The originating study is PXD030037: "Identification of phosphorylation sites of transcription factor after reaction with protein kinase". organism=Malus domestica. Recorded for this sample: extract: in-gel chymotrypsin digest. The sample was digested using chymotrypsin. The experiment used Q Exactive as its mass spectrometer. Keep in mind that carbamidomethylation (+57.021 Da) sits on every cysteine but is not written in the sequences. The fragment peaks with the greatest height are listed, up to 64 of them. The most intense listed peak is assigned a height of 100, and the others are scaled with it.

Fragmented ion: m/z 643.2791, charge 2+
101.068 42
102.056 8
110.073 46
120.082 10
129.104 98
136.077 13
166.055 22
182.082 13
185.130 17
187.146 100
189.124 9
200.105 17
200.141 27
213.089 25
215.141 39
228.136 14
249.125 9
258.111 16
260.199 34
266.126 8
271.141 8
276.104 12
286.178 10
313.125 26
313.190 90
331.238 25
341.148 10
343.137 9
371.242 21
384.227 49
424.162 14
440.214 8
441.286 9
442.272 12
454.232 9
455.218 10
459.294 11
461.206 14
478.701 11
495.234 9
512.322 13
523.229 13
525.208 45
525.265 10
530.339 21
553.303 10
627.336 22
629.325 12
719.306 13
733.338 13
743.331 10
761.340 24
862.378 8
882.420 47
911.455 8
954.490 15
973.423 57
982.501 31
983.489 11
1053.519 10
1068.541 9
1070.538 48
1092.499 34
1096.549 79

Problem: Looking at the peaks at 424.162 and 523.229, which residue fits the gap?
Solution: The interval measures 99.067 and matches valine (V), residue mass 99.068.

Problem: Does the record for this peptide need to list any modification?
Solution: Yes, the peptide carries oxidation on M11.

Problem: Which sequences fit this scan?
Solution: NGDHVTHPDFM[Oxidation] (0.90)

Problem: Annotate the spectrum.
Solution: 102.056 is y1-CH4SO; 110.073 is imm(H); 120.082 is imm(F); 166.055 is y1; 249.125 is y2-CH4SO; 313.125 is y2; 424.162 is b4; 461.206 is y4-CH4SO; 478.701 is b9-NH3++; 495.234 is a5; 523.229 is b5; 525.208 is y4; 743.331 is b7-H2O; 761.340 is b7; 862.378 is y7; 973.423 is b9

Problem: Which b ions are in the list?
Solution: b4, b5, b7 and b9.

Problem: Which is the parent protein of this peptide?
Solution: Glutathione S-transferase class-mu 26 kDa isozyme (P08515, Schistosoma japonicum), residues 144 to 154.

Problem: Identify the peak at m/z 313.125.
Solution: The ion y2 gives the peak at m/z 313.125; it corresponds to the last 2 residues (FM), charge 1+.